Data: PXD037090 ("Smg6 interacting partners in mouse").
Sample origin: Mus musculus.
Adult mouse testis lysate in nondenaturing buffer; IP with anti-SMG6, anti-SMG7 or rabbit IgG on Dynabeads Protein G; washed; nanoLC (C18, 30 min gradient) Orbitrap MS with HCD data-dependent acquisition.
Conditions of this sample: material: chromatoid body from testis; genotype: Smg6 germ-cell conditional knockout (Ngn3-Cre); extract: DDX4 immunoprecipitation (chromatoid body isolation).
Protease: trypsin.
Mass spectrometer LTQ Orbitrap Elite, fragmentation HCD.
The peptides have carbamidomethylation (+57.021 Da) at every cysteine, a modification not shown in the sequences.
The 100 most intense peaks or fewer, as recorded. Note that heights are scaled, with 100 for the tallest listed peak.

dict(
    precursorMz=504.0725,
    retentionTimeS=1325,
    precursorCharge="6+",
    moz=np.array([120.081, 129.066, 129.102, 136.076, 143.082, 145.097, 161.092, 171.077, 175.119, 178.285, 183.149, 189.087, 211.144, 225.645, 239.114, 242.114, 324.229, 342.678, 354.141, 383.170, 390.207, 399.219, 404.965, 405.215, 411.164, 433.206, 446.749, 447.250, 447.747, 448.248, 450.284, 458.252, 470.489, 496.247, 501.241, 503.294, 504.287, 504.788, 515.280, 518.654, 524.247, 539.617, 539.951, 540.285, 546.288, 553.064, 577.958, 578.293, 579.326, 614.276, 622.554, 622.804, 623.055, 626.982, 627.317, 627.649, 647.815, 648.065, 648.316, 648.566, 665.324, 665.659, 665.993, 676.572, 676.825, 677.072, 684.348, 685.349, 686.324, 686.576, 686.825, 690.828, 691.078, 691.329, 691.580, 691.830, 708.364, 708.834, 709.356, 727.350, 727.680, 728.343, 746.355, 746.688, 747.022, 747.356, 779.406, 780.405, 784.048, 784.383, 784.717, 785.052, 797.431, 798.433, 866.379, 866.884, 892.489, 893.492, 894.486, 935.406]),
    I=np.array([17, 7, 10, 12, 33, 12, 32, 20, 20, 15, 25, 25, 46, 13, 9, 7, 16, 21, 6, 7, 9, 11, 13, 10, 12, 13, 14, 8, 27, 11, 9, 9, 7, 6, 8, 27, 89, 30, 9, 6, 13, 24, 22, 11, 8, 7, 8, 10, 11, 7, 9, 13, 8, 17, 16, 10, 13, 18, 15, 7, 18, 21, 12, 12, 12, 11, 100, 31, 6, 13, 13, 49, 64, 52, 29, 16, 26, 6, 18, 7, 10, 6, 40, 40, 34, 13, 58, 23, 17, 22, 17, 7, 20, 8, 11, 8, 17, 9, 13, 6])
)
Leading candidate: STAGDTHLGGEDFDNRMVSHLAEEFKR
Certainty: 99%
Chemical formula: C127H195N39O45S
Monoisotopic mass: 3018.3890 Da
Precursor error: +0.8 ppm
Bond coverage: 15 of 26
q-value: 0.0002
Neutral mass: 3018.391 Da
Residues whose order the peaks leave open: S1-T2, A3-H7, G10-E11, N15-S19, F25-K26
Identified fragments:
  175.119 y(1) +R
  450.284 y(3) +FK
  225.645 y(3)++
  579.326 y(4) +E
  708.364 y(5) +E
  779.406 y(6) +A
  390.207 y(6)++
  892.489 y(7) +L
  446.749 y(7)++
  515.280 y(8)++ +H
  539.617 y(13)+++
  577.958 y(14)+++ +D
  626.982 y(15)+++ +F
  665.324 y(16)+++ +D
  727.350 y(18)+++ +GE
  746.355 y(19)+++ +G
  784.048 y(20)+++ +L
  189.087 b(2) +ST
  171.077 b(2)-H2O
  242.114 b(3)-H2O
  161.092 a(2)
  501.241 p-NH3^6
  354.141 int DTH
  405.215 int EFK
  411.164 int GDTH
  120.081 immonium F
  447.250 y(7)++ M+1
  539.951 y(13)+++ M+1
  540.285 y(13)+++ M+2
  578.293 y(14)+++ M+1
  627.317 y(15)+++ M+1
  627.649 y(15)+++ M+2
  665.659 y(16)+++ M+1
  665.993 y(16)+++ M+2
  727.680 y(18)+++ M+1
  746.688 y(19)+++ M+1
  747.022 y(19)+++ M+2
  747.356 y(19)+++ M+3
  780.405 y(6) M+1
  784.383 y(20)+++ M+1
  784.717 y(20)+++ M+2
  785.052 y(20)+++ M+3
  893.492 y(7) M+1